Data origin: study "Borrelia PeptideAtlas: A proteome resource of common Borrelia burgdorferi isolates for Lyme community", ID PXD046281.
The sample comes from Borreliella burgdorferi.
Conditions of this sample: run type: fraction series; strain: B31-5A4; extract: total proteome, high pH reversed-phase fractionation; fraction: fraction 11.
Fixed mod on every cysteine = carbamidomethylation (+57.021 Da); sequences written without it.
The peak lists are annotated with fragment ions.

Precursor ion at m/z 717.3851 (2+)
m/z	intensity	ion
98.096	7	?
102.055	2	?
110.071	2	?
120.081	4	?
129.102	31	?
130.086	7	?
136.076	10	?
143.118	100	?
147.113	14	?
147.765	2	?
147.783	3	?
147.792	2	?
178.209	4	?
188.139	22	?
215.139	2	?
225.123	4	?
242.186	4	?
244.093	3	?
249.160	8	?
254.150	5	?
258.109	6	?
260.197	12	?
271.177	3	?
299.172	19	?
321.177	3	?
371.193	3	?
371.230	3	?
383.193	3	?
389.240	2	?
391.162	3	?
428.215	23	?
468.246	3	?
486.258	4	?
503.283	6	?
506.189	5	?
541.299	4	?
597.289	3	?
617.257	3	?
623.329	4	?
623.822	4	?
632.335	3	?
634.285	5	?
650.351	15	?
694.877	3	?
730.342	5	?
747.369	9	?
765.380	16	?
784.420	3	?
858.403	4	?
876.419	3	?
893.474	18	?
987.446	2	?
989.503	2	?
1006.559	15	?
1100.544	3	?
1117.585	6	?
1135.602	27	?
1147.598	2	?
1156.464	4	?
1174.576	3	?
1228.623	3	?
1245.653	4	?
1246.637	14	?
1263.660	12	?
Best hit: unknown